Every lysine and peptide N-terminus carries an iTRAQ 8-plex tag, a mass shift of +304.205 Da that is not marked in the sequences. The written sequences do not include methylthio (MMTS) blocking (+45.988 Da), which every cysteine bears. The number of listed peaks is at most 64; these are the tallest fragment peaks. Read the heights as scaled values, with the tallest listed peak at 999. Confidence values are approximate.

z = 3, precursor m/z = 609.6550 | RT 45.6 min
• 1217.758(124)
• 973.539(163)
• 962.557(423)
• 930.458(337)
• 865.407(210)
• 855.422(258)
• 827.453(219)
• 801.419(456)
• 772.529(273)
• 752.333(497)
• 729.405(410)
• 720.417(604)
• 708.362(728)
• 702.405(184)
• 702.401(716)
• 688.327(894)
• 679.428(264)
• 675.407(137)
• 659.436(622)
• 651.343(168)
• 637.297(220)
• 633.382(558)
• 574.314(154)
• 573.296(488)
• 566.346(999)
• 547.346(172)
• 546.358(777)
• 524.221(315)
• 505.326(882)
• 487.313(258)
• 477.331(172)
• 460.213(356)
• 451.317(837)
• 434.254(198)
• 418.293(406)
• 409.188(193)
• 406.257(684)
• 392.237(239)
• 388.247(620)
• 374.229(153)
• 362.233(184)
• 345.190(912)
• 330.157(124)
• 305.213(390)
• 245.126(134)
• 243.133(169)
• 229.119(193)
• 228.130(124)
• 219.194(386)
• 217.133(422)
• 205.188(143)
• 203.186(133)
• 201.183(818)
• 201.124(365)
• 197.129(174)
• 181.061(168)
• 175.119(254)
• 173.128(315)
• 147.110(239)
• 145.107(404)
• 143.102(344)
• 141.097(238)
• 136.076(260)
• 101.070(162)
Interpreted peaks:
  175.119 y1 +R
  409.188 y3 +SM[+15.9949]
  524.221 y4 +D
  637.297 y5 +L
  752.333 y6 +D
  865.407 y7 +I
  406.257 b1 +T
  505.326 b2 +V
  633.382 b3 +Q
  720.417 b4 +S
  962.557 b6 +LE
  345.190 y3-CH4SO
  460.213 y4-CH4SO
  573.296 y5-CH4SO
  688.327 y6-CH4SO
  930.458 y8-CH4SO
  487.313 b2-H2O
  702.405 b4-H2O
  477.331 a2
  101.070 imm(Q)
  305.213 cleaved tag
Best hit: TVQSLEIDLDSM[+15.9949]R
Confidence: very high, 99%
Modified residues: oxidation on M12 | Elemental formula: C69[13C]7H131N20[15N]O28S | Share of listed intensity explained: 38% | Backbone bonds with an ion: 10 of 12 | Protein's organism: Homo sapiens | Residues whose order the peaks leave open: L5-E6, S11-M12

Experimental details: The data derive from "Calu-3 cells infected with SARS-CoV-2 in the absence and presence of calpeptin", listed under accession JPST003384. Sample origin: Homo sapiens. Sample conditions: strain: Calu-3; material: cells. The proteins underwent trypsin digestion. Instrument for these spectra: TripleTOF 5600.